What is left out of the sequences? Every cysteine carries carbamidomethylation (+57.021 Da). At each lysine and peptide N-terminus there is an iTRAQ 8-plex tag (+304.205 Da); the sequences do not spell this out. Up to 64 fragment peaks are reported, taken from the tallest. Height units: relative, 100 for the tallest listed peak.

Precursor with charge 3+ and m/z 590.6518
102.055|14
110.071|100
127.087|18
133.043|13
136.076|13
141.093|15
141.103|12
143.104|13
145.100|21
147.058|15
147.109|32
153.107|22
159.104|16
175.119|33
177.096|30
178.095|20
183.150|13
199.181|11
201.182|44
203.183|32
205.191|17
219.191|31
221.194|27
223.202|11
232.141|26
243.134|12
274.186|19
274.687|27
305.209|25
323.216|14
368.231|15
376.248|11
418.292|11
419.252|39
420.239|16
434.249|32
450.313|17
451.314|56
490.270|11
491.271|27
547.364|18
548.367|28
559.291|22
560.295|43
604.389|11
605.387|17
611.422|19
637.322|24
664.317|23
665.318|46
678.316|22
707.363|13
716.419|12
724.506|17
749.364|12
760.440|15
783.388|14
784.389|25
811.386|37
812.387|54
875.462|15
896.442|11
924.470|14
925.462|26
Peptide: EEDACHLIIPLR
Reliability: fairly high, 95%
PTMs: only the fixed ones
Chemical formula: C70[13C]7H128N21[15N]O23S
Theoretical neutral mass: 1768.9449 Da
Share of listed intensity explained: 19%
Neutral mass: 1768.934 Da
Order not fixed by the main ion series: E2-D3, C5-H6, I8-L11
Peak labels: y1 (175.119), y5 (611.422), y6 (724.506), b1 (434.249), b3 (678.316), b4 (749.364), y3-NH3 (368.231), Imm-E (102.055), Imm-H (110.071), Imm-C(cam) (133.043)

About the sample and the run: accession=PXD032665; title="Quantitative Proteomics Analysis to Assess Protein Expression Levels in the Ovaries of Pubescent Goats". The sample comes from Capra hircus. Recorded for this sample: strain: Anhui white goat; material: ovary; itraq mix: prepubertal and pubertal ovaries. Proteins were proteolysed with trypsin. MS/MS acquired on Q Exactive HF.